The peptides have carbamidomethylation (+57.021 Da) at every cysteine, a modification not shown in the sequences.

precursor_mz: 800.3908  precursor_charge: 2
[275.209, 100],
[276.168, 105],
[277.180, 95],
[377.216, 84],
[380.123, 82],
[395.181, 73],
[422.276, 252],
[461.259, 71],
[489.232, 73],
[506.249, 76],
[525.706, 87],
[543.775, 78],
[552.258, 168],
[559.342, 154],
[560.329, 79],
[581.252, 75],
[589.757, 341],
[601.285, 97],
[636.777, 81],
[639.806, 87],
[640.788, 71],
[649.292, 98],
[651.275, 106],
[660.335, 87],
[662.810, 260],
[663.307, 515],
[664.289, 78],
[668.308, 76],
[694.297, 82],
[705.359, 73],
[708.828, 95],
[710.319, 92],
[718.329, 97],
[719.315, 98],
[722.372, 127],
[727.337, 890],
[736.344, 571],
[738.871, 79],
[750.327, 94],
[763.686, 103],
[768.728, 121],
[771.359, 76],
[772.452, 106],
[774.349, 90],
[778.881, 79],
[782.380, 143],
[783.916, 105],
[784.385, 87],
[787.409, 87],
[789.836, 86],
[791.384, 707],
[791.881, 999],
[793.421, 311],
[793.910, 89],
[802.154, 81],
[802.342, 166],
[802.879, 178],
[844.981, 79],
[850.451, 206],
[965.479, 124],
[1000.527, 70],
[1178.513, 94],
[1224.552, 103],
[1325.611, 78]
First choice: KFTEEDGSFHFKK 99%
Explained intensity: 49% | Cleavages seen: 8 of 12 | Observed mass: 1598.767 Da
Interpreted peaks: 275.209 [y(2)]; 276.168 [b(2)]; 377.216 [b(3)]; 422.276 [y(3)]; 489.232 [b(4)-NH3]; 589.757 [b(10)++]; 662.810 [y(11)++]; 718.329 [b(12)-H2O++]; 727.337 [b(12)++]; 736.344 [y(12)++]; 750.327 [b(6)]; 791.384 [prec-H2O++]; 791.881 [prec-NH3++]; 850.451 [y(7)]; 965.479 [y(8)]; 1178.513 [b(10)]

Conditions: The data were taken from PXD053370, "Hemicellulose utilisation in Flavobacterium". Origin (species): Flavobacterium sp. F52. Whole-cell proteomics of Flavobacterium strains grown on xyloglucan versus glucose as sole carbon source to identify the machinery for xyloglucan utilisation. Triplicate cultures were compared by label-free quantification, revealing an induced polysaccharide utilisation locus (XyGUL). The sample: material: whole cells; medium: minimal A medium with glucose. Digestion enzyme: trypsin. Acquired on Orbitrap Fusion.